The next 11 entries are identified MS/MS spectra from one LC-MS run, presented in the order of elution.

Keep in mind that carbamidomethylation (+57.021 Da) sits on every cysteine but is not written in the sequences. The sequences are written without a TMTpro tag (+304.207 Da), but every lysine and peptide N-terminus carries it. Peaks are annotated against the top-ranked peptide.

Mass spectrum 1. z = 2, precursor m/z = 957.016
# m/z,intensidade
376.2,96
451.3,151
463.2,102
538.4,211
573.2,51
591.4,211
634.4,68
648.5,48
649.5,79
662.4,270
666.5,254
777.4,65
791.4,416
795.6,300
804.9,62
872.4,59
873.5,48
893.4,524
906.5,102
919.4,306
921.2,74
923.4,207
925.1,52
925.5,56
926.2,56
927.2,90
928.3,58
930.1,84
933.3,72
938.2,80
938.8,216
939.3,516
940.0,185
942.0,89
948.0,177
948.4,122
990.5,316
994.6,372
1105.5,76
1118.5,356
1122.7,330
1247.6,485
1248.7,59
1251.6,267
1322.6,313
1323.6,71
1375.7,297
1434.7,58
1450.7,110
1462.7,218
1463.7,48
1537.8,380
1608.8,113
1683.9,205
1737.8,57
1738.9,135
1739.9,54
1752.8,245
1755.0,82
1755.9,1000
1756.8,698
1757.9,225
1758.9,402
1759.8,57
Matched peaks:
b9 1247.6
b5 791.4
y11 1537.8
y6 994.6
b8 1118.5
y7 1122.7
b7 990.5
y9 1322.6
b6 919.4
y4 795.6
b10 1375.7
b4 662.4
y8 1251.6
y3 666.5
b11 1462.7
y2 538.4
b3 591.4
y5 923.4
precursor-H2O++ 948.0
y1 451.3
y10 1450.7
b2 463.2
y5-NH3 906.5
b1 376.2
y3-NH3 649.5
y7-NH3 1105.5
y9 isotope 1323.6
a4 634.4
y4-H2O 777.4
b9 isotope 1248.7
a11 1434.7
b3-H2O 573.2
b11 isotope 1463.7
y3-H2O 648.5
Interpretation: ASQAEQAQEQSK (prob. 99%)

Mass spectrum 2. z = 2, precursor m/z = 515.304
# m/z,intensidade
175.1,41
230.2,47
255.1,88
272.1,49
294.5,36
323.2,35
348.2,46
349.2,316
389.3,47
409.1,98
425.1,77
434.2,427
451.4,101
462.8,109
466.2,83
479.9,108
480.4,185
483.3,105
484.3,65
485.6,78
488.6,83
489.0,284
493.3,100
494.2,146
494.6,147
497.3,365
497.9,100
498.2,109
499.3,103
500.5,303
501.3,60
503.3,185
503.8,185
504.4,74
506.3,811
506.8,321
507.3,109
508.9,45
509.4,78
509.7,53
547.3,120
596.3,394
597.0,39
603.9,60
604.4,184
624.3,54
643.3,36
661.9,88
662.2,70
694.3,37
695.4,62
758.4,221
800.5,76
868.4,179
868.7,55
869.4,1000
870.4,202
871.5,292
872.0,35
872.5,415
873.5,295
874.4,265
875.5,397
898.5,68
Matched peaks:
precursor-H2O++ 506.3
b1 434.2
y6 596.3
b5 758.4
b3 604.4
b2 547.3
y5 483.3
y2-NH3 255.1
y5-NH3 466.2
y2 272.1
y1 175.1
Interpretation: EIGPGPR (prob. 99%)

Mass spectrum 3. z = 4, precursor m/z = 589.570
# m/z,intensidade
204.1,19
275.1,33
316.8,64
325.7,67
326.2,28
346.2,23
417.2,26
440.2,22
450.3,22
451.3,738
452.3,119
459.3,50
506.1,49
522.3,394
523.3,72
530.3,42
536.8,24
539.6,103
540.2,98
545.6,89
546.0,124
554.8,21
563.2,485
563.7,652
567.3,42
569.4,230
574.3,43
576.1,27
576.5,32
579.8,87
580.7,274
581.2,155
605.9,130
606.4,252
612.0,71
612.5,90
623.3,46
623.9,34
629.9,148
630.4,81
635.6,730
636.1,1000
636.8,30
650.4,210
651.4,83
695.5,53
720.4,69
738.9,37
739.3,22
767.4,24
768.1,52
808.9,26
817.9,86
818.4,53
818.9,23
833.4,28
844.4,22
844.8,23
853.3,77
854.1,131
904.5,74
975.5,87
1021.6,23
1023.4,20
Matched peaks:
y1 451.3
y2 522.3
y3 650.4
y1 isotope 452.3
b9++ 579.8
y18++ 975.5
b15++ 817.9
y3 isotope 651.4
y2 isotope 523.3
b5 818.4
b12++ 695.5
b10++ 623.3
b13++ 738.9
b14++ 767.4
Interpretation: TM(+15.99)GHAGAIVSGSSGTAQAK (prob. 99%)

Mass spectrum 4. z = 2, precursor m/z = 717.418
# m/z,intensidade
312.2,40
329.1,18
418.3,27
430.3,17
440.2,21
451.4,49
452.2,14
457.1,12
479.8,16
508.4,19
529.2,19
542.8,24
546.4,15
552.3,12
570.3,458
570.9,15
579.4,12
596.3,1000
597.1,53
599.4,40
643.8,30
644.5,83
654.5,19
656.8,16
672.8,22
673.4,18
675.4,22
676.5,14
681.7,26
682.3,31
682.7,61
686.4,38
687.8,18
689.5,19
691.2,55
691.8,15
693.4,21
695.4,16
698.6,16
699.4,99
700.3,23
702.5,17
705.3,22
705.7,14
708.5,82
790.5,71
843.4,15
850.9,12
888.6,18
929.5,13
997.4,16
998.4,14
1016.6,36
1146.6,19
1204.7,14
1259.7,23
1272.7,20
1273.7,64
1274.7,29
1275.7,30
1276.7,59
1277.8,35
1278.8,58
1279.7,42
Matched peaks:
y6 644.5
precursor-H2O++ 708.5
b4 790.5
y9 1016.6
b1 418.3
b9 1259.7
b3 675.4
Interpretation: LQEDLTAAIR (prob. 90%)

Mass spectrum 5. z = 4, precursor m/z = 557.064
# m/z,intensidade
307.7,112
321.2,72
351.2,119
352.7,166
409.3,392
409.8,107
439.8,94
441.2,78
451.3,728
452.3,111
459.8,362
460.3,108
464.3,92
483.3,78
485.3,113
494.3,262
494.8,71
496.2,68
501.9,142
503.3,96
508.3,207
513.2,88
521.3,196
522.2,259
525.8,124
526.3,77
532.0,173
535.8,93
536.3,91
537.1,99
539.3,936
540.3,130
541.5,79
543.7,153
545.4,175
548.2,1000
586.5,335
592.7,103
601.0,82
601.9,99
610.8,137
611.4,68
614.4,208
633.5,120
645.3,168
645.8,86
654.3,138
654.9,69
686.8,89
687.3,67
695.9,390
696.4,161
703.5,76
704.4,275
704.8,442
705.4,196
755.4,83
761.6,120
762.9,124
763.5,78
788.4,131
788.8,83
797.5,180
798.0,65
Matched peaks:
a3 548.2
y1 451.3
y10++ 704.8
b5 704.4
y2 614.4
y9++ 654.3
y8++ 610.8
b13++ 762.9
b4 or b10++ 633.5
y11++ 761.6
y1 isotope 452.3
b8++ 503.3
b12-H2O++ 703.5
Interpretation: SLAGAITSLM(+15.99)TGTSYK (prob. 99%)

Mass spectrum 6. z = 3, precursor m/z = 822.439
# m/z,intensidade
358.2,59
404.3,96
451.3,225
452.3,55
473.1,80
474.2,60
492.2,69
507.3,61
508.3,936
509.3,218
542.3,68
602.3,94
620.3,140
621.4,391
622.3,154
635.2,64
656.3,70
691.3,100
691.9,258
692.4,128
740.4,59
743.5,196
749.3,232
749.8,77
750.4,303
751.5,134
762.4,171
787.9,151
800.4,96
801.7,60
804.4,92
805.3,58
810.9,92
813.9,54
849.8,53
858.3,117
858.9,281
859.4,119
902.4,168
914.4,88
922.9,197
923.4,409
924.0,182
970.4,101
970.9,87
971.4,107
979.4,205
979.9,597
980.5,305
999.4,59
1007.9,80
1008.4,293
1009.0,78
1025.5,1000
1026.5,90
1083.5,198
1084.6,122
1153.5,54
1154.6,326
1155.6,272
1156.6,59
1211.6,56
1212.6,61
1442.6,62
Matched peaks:
y7 1025.5
y2 508.3
b17++ 979.9
b16++ 923.4
y3 621.4
b8 1154.6
y4 750.4
b15++ 858.9
b8 isotope 1155.6
y12++ 691.9
b13++ 749.3
y1 451.3
y2 isotope 509.3
b7 1083.5
y4 isotope 751.5
b7 isotope 1084.6
b6 970.4
b1 404.3
y5-NH3 804.4
y7 isotope 1026.5
b18++ 1007.9
y11++ 656.3
y5-NH3 isotope 805.3
b9 1211.6
y1 isotope 452.3
Interpretation: VAM(+15.99)NSFLAGGGDGFAELGK (prob. 99%)

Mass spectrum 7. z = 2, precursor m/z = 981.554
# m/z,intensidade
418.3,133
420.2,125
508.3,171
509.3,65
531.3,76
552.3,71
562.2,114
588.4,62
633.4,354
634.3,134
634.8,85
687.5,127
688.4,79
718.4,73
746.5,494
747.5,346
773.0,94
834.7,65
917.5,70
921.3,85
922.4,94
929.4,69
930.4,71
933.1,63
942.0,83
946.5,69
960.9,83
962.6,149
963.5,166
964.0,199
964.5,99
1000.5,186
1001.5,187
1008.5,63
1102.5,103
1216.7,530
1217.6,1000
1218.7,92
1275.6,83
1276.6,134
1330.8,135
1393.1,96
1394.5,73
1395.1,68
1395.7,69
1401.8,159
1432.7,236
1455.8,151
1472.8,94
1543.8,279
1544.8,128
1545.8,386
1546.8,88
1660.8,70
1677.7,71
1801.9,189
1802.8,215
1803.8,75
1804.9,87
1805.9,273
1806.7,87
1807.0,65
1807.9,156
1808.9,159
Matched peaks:
y11 1216.7
b5 746.5
b4 633.4
y4 508.3
b4 isotope 634.3
b1 420.2
b3 562.2
a5 718.4
y4 isotope 509.3
Interpretation: DAAAIPQLIAADAVYR (prob. 90%)

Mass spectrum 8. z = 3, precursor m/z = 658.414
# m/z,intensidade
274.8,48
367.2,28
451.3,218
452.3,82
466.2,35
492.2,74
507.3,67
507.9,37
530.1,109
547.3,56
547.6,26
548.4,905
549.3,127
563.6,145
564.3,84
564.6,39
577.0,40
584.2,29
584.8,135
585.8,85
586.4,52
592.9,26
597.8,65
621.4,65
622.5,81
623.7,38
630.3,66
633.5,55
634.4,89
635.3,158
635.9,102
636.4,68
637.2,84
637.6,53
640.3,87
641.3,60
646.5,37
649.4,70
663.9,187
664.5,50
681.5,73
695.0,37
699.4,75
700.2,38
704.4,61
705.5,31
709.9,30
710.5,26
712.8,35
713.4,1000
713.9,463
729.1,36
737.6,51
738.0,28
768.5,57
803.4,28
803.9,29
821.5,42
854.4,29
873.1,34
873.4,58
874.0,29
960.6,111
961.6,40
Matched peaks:
b12++ 713.4
y2 548.4
y1 451.3
b11++ 663.9
b10++ 635.3
y2 isotope 549.3
b7 960.6
y8++ 564.3
y1 isotope 452.3
y7++ 507.3
b7 isotope 961.6
y5 803.4
Interpretation: LLSDGGLPIVGVPK (prob. 90%)

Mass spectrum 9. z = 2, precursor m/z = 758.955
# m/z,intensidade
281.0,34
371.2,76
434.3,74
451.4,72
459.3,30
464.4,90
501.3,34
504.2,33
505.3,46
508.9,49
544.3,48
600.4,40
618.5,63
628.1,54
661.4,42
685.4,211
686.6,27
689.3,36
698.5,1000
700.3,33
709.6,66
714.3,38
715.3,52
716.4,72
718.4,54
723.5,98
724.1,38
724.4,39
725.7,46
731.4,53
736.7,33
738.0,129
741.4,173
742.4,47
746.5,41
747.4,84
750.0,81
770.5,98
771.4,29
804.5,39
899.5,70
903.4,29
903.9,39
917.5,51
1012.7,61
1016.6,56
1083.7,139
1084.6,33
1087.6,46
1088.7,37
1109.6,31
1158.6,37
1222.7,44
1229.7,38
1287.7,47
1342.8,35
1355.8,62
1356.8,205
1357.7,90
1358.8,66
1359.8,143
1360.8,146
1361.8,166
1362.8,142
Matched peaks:
y11 1083.7
y8 770.5
b4 747.4
precursor-H2O++ 750.0
b1 434.3
b3 618.5
y10 1012.7
b7 1016.6
b6 917.5
b2 505.3
b8 1087.6
b5 804.5
b10 1229.7
b8 isotope 1088.7
b9 1158.6
b11 1342.8
y5 501.3
y11 isotope 1084.6
y8 isotope 771.4
Interpretation: EALEGLVAAALR (prob. 99%)

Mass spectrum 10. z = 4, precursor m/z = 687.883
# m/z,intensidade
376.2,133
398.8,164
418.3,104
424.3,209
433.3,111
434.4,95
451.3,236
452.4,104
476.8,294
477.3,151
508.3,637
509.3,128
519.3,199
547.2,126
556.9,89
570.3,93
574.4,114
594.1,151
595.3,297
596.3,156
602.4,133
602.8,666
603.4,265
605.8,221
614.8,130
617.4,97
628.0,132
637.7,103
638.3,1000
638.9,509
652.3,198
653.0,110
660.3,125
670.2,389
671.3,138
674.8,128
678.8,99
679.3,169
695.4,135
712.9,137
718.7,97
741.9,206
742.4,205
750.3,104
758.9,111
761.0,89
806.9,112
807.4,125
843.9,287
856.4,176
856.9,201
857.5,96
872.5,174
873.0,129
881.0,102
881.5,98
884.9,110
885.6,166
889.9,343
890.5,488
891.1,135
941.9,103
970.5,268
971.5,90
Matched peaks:
y2 508.3
y15++ 890.5
y3 595.3
b7 970.5
y1 451.3
b14++ 856.4
b4 695.4
b1 376.2
y2 isotope 509.3
b15++ 884.9
y12++ 718.7
b7 isotope 971.5
Interpretation: AYGVTSSPFVDALVGLGQSSGK (prob. 90%)

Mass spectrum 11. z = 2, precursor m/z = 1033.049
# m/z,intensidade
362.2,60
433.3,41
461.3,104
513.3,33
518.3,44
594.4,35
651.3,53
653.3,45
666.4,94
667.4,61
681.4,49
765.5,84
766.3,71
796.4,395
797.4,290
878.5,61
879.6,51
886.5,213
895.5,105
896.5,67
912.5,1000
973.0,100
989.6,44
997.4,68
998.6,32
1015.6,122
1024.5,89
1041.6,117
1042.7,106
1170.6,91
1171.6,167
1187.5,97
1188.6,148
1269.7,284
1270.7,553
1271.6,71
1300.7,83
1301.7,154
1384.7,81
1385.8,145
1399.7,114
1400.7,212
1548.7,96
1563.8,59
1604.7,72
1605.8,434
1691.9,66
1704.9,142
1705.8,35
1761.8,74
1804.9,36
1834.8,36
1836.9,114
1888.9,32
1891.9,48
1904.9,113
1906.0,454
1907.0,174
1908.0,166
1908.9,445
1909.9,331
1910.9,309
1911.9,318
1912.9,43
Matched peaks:
b5 796.4
y10 1269.7
y8 1041.6
b10 1399.7
b6 895.5
b2 461.3
b8 1187.5
y5 666.4
y9 1170.6
y6 765.5
b9 1300.7
y11 1384.7
y13 1604.7
b6 isotope 896.5
y7 878.5
b1 362.2
b4 681.4
a4 653.3
b3 518.3
a2 433.3
Interpretation: GVGYDVEYLVYQISR (prob. 99%)

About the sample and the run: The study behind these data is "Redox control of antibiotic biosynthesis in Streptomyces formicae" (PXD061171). Sample organism: Streptomyces formicae. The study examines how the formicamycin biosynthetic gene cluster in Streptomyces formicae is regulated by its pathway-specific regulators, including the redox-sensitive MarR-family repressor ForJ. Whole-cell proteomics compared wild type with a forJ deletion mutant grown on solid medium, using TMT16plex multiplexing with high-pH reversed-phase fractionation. Recorded for this sample: material: whole-cell biomass; medium: SFM agar; time: 5 days growth. Proteolysis: trypsin. MS instrument: Orbitrap Eclipse | fragmentation: CID. Expect fragment mass errors of up to 0.5 m/z.